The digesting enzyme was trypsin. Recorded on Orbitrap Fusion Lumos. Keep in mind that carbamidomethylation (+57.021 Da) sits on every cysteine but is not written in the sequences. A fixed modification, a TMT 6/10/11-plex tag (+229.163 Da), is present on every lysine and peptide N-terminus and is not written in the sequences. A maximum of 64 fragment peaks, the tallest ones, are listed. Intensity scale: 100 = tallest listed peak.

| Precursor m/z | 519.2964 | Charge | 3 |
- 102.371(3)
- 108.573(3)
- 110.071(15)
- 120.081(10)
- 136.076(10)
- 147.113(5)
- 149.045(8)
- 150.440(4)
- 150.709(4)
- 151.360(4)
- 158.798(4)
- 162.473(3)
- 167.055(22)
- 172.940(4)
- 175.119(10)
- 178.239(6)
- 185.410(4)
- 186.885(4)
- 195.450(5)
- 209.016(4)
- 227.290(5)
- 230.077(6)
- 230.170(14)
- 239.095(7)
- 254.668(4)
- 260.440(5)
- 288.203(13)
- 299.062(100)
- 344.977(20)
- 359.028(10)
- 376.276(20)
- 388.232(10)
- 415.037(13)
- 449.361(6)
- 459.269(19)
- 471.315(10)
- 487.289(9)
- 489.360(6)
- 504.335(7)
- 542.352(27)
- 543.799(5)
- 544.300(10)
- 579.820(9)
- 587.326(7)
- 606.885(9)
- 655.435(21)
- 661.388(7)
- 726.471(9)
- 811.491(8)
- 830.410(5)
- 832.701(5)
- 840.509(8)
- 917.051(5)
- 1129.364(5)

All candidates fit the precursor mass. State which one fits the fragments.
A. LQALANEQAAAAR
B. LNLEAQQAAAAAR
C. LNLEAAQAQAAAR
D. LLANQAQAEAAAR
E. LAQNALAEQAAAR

A, which is LQALANEQAAAAR. Matched b and y ions per candidate: 10 for A, 3 for B, 3 for C, 3 for D and 4 for E.

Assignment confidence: 99%
Peak assignments: 175.119: y1; 230.170: tag ion; 388.232: y4; 459.269: y5; 471.315: b2; 542.352: b3; 587.326: y6; 655.435: b4; 726.471: b5; 830.410: y8; 840.509: b6